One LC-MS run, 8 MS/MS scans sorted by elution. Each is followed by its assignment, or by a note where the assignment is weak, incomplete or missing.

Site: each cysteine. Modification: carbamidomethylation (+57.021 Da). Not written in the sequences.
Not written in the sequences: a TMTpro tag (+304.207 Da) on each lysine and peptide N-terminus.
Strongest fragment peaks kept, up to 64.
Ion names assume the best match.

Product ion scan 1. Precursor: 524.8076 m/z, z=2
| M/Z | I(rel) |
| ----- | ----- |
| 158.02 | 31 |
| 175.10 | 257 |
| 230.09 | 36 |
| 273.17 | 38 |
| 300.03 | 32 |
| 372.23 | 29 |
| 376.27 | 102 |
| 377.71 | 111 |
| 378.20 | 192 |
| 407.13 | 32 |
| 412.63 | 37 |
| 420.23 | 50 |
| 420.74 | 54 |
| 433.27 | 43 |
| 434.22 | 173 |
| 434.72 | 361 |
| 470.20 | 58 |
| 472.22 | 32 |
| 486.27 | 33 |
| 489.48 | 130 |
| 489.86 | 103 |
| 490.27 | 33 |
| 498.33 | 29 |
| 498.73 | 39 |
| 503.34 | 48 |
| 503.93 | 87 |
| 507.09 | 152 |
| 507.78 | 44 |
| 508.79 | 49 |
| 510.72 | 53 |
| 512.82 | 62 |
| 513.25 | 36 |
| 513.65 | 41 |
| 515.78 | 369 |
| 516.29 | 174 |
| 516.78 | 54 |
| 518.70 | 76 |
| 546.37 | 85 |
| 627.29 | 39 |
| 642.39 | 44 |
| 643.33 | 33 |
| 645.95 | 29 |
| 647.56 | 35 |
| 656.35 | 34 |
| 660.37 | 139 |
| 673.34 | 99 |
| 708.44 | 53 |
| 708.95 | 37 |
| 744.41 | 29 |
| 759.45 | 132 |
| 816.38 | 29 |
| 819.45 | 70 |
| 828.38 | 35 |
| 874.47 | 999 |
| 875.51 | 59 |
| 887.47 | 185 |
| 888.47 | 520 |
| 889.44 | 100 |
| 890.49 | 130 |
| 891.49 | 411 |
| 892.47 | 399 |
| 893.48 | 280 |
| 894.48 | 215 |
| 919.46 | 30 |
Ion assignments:
| m/z | ion |
|---|---|
| 175.10 | y1 +R |
| 503.34 | y4 +NVD |
| 673.34 | y6 +GI |
| 376.27 | b1 +A |
| 433.27 | b2 +G |
| 546.37 | b3 +I |
| 660.37 | b4 +N |
| 759.45 | b5 +V |
| 874.47 | b6 +D |
| 158.02 | y1-17 |
| 273.17 | y2-17 |
| 372.23 | y3-17 |
| 486.27 | y4-17 |
| 656.35 | y6-17 |
| 642.39 | b4-18 |
| 515.78 | parent-18^2 |
| 875.51 | b6 iso1 |
Likeliest peptide: AGINVDR, 85%
Matched intensity: 34%
Protein: Xylose transport system permease protein XylH (KY5_6185, A0A291QIC6)
Protein's organism: Streptomyces formicae

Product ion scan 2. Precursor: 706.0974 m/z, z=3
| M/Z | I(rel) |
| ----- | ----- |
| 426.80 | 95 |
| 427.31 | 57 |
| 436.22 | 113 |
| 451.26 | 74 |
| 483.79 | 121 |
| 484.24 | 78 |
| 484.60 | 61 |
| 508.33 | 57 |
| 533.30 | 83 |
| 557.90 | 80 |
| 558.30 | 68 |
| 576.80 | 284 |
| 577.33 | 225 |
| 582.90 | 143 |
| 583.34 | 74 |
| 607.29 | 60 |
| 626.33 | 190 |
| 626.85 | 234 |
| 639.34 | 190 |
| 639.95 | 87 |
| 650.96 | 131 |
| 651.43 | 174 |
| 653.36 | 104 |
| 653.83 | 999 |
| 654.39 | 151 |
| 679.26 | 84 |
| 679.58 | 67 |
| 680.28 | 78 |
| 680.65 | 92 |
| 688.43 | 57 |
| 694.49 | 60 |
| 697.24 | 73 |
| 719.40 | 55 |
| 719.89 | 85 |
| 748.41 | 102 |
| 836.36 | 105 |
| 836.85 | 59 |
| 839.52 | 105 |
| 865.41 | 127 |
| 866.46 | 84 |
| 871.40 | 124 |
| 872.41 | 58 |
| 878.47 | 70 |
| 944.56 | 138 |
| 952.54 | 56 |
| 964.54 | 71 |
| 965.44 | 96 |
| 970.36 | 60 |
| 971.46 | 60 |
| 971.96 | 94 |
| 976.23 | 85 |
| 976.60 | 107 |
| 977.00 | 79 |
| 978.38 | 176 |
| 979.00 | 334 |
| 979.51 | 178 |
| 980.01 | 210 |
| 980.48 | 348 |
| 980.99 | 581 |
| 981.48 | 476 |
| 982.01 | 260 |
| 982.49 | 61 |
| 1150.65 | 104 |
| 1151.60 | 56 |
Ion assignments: -
Likeliest peptide: none found

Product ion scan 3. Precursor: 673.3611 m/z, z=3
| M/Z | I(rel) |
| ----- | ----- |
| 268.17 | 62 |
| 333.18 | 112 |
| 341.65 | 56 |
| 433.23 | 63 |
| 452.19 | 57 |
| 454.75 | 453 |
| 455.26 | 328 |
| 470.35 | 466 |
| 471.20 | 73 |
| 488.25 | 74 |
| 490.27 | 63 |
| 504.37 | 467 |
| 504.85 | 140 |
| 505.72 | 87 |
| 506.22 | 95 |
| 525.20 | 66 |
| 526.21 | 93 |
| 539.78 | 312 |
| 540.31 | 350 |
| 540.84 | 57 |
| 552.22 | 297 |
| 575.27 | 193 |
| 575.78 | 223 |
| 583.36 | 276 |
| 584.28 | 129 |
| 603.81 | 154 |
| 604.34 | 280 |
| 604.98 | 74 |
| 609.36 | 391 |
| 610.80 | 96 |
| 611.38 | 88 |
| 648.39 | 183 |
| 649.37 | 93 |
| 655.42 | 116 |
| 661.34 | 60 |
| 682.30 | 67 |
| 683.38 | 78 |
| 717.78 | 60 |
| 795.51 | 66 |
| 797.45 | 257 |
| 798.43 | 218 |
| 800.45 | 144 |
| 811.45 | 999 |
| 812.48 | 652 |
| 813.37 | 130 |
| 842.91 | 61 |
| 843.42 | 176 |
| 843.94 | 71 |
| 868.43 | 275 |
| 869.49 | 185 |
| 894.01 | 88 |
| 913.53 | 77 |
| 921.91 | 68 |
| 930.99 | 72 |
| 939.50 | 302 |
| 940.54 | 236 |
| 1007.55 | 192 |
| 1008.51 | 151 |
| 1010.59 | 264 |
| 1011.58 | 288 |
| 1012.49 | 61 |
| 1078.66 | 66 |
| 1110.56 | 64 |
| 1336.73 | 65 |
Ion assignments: -
Likeliest peptide: no peptide assigned

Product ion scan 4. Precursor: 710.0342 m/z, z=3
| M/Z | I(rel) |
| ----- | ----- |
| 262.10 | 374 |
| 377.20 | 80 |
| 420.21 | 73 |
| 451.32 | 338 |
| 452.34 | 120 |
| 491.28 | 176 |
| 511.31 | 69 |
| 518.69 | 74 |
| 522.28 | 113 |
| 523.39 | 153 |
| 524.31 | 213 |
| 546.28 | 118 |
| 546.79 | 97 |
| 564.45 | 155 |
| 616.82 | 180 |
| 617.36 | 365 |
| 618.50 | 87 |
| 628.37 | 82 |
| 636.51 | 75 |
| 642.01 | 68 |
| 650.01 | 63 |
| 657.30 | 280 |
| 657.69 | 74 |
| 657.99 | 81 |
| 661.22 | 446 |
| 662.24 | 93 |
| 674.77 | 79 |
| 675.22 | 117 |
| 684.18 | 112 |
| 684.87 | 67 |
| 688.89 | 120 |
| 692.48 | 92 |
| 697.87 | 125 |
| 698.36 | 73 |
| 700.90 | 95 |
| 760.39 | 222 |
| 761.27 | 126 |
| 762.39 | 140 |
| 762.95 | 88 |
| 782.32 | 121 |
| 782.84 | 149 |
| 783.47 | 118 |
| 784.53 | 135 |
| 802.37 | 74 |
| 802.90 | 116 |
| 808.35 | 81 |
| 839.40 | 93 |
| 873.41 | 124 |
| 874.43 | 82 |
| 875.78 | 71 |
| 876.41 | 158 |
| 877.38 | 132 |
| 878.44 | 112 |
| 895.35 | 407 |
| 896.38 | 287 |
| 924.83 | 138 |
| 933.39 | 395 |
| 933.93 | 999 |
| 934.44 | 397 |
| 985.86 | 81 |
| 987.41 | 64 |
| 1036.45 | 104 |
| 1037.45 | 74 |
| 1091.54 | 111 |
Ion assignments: -
Likeliest peptide: no reliable match

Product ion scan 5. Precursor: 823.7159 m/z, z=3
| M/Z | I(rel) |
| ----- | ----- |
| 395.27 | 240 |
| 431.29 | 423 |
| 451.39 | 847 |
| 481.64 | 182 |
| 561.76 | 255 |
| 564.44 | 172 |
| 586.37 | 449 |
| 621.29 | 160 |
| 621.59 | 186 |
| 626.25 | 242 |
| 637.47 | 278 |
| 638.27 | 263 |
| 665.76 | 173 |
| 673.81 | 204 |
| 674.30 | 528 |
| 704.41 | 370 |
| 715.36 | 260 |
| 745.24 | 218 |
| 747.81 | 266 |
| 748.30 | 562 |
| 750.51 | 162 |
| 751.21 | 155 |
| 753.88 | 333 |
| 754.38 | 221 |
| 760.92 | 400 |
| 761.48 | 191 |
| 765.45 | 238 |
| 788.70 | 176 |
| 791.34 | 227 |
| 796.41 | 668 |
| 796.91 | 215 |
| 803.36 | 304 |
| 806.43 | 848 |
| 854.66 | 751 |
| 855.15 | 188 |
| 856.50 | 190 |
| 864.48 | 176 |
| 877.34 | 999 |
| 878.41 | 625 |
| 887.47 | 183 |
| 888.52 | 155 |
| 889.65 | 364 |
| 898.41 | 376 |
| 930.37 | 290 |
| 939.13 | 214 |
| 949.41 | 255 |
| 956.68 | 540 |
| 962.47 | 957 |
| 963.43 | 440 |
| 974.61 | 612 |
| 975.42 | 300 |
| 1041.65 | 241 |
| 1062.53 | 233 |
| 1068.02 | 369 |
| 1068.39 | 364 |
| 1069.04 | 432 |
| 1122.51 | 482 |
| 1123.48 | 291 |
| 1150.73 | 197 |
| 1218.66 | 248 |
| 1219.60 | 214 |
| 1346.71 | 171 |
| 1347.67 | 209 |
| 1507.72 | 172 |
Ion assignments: -
Likeliest peptide: unidentified

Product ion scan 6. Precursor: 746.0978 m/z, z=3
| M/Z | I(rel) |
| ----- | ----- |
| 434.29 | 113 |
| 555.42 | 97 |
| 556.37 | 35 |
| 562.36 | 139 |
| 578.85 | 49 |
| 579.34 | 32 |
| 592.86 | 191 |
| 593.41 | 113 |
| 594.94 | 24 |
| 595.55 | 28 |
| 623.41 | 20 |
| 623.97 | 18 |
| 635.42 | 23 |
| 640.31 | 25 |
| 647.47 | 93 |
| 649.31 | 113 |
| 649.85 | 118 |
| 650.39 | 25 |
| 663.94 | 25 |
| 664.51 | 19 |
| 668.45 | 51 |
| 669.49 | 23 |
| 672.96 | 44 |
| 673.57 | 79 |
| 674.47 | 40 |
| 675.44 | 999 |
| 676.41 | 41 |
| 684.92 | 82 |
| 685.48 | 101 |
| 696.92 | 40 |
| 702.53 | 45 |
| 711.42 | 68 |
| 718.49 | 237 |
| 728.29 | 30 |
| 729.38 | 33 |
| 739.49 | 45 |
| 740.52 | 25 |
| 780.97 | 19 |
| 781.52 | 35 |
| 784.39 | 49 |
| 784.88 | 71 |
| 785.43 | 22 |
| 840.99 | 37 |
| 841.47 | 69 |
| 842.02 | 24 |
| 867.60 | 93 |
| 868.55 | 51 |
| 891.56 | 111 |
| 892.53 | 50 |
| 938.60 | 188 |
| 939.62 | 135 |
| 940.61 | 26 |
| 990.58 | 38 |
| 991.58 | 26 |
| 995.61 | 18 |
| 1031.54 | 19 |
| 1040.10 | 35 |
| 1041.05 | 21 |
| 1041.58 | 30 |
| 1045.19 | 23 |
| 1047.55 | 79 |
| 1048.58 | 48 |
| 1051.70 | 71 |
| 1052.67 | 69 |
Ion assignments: -
Likeliest peptide: unidentified

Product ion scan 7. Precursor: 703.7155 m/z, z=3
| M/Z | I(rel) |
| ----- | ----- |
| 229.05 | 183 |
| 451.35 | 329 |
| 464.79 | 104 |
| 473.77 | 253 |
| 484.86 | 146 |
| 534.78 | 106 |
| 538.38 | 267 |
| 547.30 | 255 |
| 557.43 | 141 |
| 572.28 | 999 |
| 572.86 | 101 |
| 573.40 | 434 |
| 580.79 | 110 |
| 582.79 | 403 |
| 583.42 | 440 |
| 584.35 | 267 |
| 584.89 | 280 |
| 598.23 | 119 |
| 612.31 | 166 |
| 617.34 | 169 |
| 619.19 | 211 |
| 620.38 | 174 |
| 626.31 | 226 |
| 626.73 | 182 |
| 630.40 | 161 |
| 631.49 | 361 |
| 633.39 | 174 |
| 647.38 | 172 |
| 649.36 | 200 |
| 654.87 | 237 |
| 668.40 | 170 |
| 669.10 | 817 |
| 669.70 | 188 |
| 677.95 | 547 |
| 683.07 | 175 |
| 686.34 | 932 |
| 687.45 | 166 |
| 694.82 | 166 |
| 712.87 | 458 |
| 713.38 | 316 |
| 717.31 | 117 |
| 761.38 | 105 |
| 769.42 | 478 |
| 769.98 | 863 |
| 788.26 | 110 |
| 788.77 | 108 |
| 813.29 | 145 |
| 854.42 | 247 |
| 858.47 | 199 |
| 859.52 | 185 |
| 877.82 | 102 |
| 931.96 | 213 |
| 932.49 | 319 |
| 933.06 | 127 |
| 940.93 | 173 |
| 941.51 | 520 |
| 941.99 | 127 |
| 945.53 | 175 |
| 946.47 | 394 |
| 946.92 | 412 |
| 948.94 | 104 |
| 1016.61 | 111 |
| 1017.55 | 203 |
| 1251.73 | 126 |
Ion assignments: -
Likeliest peptide: unassigned

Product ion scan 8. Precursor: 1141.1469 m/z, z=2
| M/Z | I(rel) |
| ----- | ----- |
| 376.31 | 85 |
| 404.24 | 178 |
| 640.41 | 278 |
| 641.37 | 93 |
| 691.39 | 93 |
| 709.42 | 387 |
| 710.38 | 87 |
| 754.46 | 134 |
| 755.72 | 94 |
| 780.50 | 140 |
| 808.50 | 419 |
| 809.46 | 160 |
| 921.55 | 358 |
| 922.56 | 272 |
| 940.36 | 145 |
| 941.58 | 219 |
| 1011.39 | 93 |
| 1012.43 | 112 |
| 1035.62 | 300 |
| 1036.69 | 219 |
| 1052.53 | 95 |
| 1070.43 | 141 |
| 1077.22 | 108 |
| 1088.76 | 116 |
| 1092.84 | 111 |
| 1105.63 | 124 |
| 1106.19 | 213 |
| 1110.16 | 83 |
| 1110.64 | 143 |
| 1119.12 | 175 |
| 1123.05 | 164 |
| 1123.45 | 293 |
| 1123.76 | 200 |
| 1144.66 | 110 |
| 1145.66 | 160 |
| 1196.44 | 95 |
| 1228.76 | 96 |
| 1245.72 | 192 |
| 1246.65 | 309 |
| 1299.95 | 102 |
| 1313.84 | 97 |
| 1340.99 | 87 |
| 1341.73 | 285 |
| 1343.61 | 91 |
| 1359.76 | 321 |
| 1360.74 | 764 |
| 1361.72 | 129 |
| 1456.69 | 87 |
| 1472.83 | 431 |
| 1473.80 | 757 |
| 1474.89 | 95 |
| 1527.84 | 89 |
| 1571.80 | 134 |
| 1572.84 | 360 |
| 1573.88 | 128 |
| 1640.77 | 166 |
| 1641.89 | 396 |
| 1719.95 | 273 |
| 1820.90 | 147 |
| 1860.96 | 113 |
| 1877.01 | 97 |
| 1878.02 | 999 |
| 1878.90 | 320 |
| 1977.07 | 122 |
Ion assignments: -
Likeliest peptide: unidentified

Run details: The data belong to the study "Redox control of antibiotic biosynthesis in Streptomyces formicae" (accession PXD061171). organism=Streptomyces formicae. Sample details: material: whole-cell biomass; medium: SFM agar; time: 5 days growth. Protein cleavage by trypsin. Acquisition details: instrument Orbitrap Eclipse, fragmentation CID. Expect fragment mass errors of up to 0.5 m/z.